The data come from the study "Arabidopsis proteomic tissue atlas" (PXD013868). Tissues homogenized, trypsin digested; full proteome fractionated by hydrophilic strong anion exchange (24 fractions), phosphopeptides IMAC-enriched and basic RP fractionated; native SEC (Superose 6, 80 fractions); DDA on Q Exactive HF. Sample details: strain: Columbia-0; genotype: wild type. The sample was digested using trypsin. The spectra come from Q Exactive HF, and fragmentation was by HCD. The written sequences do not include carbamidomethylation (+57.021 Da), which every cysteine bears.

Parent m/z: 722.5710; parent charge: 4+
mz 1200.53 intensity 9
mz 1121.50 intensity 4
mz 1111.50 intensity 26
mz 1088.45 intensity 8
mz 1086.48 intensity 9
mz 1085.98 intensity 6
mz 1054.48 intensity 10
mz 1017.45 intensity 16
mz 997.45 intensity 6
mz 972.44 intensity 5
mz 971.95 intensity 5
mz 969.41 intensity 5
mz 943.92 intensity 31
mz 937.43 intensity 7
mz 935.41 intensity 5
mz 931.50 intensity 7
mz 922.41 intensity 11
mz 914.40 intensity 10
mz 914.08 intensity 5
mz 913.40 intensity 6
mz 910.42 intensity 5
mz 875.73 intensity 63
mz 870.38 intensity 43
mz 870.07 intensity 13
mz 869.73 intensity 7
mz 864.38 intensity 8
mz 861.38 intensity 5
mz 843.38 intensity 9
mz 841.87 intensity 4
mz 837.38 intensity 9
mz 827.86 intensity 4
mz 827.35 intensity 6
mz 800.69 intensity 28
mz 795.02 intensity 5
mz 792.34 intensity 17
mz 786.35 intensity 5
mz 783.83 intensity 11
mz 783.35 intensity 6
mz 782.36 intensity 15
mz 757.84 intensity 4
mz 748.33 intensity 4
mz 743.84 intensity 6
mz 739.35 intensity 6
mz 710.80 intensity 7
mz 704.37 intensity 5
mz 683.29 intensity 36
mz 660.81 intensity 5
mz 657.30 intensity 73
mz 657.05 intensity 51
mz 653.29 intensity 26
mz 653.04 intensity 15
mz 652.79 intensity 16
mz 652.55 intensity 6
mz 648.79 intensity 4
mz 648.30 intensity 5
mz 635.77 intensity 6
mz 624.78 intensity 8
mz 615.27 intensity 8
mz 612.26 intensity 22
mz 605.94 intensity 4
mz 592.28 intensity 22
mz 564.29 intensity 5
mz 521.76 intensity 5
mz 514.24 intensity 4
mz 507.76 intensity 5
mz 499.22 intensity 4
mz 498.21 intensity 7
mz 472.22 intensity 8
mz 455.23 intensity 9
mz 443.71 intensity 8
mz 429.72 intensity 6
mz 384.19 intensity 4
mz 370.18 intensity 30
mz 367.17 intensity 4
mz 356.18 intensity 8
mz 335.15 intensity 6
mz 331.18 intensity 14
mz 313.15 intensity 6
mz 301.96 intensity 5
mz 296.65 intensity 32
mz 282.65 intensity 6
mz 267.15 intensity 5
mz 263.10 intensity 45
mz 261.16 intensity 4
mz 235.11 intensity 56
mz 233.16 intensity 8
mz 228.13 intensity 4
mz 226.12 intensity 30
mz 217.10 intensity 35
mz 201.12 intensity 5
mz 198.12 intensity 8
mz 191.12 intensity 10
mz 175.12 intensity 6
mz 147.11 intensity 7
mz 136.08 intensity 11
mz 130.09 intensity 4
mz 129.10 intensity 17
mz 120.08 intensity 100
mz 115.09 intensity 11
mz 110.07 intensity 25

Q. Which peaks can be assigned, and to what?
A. y1 (175.12), y2 (335.15), y3 (498.21), y4 (612.26), y5 (683.29), y6 (782.36), y7 (910.42), y8 (997.45), y9 (1054.48), y10 (1111.50), y11²⁺ (624.78), y12²⁺ (653.29), y13²⁺ (710.80), y14²⁺ (792.34), y15²⁺ (841.87), y16²⁺ (870.38), y17²⁺ (943.92), y18²⁺ (1017.45), y19²⁺ (1085.98), y20²⁺ (1121.50), y22²⁺ (1200.53), y22³⁺ (800.69), y23³⁺ (843.38), y24³⁺ (875.73), y24⁴⁺ (657.05), b2 (263.10), y14-NH3²⁺ (783.83), y16-H2O²⁺ (861.38), y17-NH3²⁺ (935.41), a2 (235.11), int(PQ-CO) (198.12), int(PQ) (226.12), int(QV) (228.13), int(PQS) (313.15), int(SAAH) (367.17), int(PQSA) (384.19), int(PQSAA) (455.23), int(PQSAAH) (592.28), imm H (110.07), imm F (120.08), imm Y (136.08), y24⁴⁺ iso1 (657.30), y19²⁺ iso1 (1086.48)

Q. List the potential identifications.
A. FDPQSAAHFFGVYDGHGGSQVANYCR
Posterior probability: 99%
Runners-up: none